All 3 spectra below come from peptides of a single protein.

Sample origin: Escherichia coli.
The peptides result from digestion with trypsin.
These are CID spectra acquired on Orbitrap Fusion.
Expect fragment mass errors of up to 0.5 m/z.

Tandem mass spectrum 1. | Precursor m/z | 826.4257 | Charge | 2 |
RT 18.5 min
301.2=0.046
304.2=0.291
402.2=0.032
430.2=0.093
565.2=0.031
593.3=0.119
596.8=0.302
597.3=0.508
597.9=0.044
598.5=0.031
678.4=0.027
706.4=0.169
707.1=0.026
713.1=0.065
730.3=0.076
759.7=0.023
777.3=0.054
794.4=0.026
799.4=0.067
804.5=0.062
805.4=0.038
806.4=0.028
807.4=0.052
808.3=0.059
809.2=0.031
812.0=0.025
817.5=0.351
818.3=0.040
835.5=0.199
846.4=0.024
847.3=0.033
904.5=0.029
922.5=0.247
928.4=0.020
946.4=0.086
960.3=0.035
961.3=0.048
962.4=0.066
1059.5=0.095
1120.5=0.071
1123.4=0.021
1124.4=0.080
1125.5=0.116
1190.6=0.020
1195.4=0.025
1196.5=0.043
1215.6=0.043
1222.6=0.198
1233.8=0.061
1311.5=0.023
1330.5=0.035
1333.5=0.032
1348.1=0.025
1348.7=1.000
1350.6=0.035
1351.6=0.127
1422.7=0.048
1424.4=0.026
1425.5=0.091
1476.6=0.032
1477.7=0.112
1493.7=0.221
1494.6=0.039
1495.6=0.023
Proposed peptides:
1) (+229.16)-AEYLESPTIDER, probability 99%
Fragment assignments: 301.2 [b(1)]; 304.2 [y(2)]; 430.2 [b(2)]; 565.2 [a(3)]; 593.3 [b(3)]; 678.4 [a(4)]; 706.4 [b(4)]; 730.3 [y(6)]; 799.4 [y(7)-H2O]; 807.4 [a(5)]; 835.5 [b(5)]; 904.5 [b(6)-H2O]; 922.5 [b(6)]; 928.4 [y(8)-H2O]; 946.4 [y(8)]; 1059.5 [y(9)]; 1120.5 [b(8)]; 1215.6 [b(9)-H2O]; 1222.6 [y(10)]; 1233.8 [b(9)]; 1330.5 [b(10)-H2O]; 1333.5 [y(11)-H2O]; 1348.7 [b(10)]; 1351.6 [y(11)]; 1477.7 [b(11)]

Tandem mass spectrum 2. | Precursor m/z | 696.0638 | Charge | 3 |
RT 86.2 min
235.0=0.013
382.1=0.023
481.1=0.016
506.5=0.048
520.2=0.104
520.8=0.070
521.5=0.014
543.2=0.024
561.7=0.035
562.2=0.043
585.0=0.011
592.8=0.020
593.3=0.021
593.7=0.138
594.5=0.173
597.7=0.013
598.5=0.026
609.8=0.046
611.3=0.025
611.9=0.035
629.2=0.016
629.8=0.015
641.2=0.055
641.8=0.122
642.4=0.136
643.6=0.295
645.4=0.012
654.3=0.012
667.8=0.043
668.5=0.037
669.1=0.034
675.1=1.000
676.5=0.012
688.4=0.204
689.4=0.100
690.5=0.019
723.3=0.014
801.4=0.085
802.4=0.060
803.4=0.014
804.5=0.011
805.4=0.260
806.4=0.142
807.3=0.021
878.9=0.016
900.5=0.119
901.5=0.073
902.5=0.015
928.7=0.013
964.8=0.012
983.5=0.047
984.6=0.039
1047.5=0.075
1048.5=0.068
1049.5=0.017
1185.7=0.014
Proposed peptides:
1) (+229.16)-DVVVYPHM(+15.99)VIPLFVGR, probability 99%
Fragment assignments: 520.2 [b(7)(2+)]; 543.2 [b(3)]; 593.7 [b(8)(2+)]; 641.8 [y(11)(2+)]; 642.4 [b(4)]; 643.6 [b(9)(2+)]; 688.4 [y(6)]; 689.4 [y(6) iso1]; 801.4 [y(7)]; 805.4 [b(5)]; 806.4 [b(5) iso1]; 900.5 [y(8)]; 901.5 [y(8) iso1]; 1047.5 [y(9)]

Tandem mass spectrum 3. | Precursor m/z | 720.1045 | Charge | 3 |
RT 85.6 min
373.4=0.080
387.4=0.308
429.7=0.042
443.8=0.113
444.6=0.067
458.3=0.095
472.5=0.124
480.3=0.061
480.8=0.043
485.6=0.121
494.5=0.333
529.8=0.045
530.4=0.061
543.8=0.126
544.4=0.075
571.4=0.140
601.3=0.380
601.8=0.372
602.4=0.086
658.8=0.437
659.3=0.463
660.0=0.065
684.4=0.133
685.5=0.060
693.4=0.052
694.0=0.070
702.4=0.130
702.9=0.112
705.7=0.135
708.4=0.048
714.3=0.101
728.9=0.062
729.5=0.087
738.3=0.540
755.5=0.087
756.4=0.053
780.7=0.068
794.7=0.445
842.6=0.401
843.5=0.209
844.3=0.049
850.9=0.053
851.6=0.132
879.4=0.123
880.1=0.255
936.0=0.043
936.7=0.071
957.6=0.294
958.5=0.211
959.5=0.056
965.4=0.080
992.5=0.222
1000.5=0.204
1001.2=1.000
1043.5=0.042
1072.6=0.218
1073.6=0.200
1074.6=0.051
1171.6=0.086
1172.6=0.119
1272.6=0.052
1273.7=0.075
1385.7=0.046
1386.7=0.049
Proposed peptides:
1) (+229.16)-K(+229.16)GELTVDDSAIIGIIR, probability 99%
Fragment assignments: 387.4 [b(3)(2+)]; 443.8 [b(4)(2+)]; 458.3 [y(4)]; 494.5 [b(5)(2+)]; 543.8 [b(6)(2+)]; 571.4 [y(5)]; 601.3 [b(7)(2+)]; 659.3 [b(8)(2+)]; 684.4 [y(6)]; 685.5 [y(6) iso1]; 702.4 [b(9)(2+)]; 714.3 [p-H2O(3+)]; 738.3 [b(10)(2+)]; 755.5 [y(7) or b(3)-H2O]; 794.7 [b(11)(2+)]; 842.6 [y(8)]; 843.5 [y(8) iso1]; 850.9 [b(12)(2+)]; 879.4 [b(13)(2+)]; 936.0 [b(14)(2+)]; 957.6 [y(9)]; 958.5 [y(9) iso1]; 992.5 [b(15)(2+)]; 1072.6 [y(10)]; 1171.6 [y(11)]; 1272.6 [y(12)]

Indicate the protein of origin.
Lon protease (lon, P0A9M0).

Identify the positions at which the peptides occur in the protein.
DVVVYPHMVIPLFVGR (18-33), AEYLESPTIDER (114-125), KGELTVDDSAIIGIIR (518-533).

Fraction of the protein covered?
Covered: 44 of 784 residues = 6%.